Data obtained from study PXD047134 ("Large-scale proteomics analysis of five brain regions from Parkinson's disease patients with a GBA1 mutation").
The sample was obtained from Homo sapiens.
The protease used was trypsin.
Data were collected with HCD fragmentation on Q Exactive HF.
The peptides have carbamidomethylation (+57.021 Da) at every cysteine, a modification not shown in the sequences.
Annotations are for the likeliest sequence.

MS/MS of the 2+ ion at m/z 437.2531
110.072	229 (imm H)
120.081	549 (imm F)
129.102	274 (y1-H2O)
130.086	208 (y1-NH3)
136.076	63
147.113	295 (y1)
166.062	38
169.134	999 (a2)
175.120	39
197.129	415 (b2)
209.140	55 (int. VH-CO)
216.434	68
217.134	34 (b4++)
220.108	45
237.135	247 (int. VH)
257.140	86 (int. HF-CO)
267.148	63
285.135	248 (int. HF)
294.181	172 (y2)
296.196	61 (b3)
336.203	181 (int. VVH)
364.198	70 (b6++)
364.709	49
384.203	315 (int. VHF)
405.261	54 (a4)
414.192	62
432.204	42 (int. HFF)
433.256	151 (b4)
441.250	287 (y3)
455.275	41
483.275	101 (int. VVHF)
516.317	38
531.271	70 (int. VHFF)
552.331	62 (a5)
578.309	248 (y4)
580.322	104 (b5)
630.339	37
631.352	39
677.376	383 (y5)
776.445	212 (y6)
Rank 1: PVVHFFK
Assignment confidence: almost certain
Alternative assignments: none found
Modifications: none
Molecular formula: C45H64N10O8
Calculated mass: 872.4909 Da
Explained intensity: 91%
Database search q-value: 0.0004
Protein match: Myelin basic protein (MBP, P02686)
Taxon: Homo sapiens
Neutral mass: 872.492 Da
Stretches of unproven order: none